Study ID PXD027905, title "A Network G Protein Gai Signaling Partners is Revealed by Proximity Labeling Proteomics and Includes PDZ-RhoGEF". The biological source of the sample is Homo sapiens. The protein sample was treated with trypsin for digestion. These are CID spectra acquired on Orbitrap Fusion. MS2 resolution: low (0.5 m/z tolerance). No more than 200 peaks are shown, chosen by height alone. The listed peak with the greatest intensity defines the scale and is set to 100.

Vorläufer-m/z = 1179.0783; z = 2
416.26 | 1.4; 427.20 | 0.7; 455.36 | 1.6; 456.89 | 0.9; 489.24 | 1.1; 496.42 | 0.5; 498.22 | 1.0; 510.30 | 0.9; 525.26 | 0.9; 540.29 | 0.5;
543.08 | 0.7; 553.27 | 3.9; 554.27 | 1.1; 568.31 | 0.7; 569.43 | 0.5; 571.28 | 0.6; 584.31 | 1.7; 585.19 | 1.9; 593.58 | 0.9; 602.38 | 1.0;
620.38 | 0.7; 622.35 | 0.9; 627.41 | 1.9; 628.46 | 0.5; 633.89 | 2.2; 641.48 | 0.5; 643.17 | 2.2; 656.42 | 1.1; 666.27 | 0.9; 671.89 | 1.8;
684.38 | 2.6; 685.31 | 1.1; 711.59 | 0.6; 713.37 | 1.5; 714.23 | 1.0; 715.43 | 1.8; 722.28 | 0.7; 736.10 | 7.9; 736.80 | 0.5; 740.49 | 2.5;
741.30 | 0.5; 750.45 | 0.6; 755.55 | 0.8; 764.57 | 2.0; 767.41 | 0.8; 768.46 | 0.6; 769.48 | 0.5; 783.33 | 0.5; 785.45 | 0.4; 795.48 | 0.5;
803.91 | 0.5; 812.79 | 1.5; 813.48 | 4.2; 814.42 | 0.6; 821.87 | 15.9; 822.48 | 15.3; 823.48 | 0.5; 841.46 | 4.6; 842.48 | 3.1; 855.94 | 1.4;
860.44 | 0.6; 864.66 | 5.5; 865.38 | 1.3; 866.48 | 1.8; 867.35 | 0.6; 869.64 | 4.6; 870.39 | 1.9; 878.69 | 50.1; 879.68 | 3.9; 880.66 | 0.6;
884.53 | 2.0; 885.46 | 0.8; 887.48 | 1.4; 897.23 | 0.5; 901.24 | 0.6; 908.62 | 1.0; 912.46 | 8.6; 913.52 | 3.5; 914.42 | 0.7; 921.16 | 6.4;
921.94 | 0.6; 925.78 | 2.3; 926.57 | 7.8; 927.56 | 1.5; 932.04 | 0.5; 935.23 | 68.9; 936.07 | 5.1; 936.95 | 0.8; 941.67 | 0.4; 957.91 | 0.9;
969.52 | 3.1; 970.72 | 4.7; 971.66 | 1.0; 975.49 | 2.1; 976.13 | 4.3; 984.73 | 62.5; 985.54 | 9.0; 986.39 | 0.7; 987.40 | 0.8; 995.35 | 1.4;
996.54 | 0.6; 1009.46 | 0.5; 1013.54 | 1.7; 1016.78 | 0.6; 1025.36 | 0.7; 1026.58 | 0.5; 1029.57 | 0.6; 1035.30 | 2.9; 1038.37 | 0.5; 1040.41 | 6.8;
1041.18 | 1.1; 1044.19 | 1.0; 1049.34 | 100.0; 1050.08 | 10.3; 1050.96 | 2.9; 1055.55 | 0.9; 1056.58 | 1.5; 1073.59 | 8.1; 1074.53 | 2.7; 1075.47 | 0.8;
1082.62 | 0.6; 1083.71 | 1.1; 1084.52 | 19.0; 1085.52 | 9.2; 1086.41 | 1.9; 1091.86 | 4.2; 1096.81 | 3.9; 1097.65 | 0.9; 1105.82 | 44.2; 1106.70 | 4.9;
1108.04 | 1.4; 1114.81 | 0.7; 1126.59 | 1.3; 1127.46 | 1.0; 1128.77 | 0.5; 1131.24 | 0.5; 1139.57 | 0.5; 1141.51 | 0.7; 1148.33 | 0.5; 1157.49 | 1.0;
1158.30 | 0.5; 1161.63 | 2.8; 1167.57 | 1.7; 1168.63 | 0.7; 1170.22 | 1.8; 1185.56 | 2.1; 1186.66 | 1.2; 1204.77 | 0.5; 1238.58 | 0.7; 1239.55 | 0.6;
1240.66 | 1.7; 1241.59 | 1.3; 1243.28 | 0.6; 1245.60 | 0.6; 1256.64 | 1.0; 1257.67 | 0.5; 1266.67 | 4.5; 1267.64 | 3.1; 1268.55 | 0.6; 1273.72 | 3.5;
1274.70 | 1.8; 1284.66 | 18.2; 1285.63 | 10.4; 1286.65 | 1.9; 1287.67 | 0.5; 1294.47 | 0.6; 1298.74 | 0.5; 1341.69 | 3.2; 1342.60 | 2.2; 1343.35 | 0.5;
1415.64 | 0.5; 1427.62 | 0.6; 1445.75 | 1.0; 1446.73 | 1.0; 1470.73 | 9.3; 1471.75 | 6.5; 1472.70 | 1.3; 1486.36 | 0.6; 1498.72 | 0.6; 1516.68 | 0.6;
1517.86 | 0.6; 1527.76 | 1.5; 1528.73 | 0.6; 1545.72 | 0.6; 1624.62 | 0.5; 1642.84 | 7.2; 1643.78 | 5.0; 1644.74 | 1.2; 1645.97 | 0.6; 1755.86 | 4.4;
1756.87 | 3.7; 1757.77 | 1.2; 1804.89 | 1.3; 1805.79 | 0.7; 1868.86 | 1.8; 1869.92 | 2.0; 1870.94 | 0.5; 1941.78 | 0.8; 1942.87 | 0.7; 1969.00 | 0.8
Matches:
- [TMT6plex]-SVHC[Carbamidomethyl]QAGDTVGEGDLLVELE (very strong, 99%)
Molecular formula: C96[13C]4H162N25[15N]O37S
Monoisotopic mass: 2356.1419 Da
Precursor mass error: +0.0 ppm
Matched intensity: 65%
Bond coverage: 15 of 19
Source protein: Propionyl-CoA carboxylase alpha chain, mitochondrial (PCCA, P05165)
Position in protein: 709-728
Precursor neutral mass: 2356.142 Da
Ions assigned: 1073.59: y10; 1273.72: y12; 553.27: b3; 841.46: b5; 912.46: b6; 969.52: b7; 1084.52: b8; 1185.56: b9; 1284.66: b10; 1341.69: b11; 1470.73: b12; 1642.84: b14; 821.87: b14++; 1755.86: b15; 878.69: b15++; 935.23: b16++; 984.73: b17++; 1049.34: b18++; 1105.82: b19++; 1266.67: b10-H2O; 554.27: b3 isotope; 842.48: b5 isotope; 913.52: b6 isotope; 1074.53: y10 isotope; 1085.52: b8 isotope; 1186.66: b9 isotope; 1274.70: y12 isotope; 1285.63: b10 isotope; 1342.60: b11 isotope; 1471.75: b12 isotope; 1643.78: b14 isotope; 1756.87: b15 isotope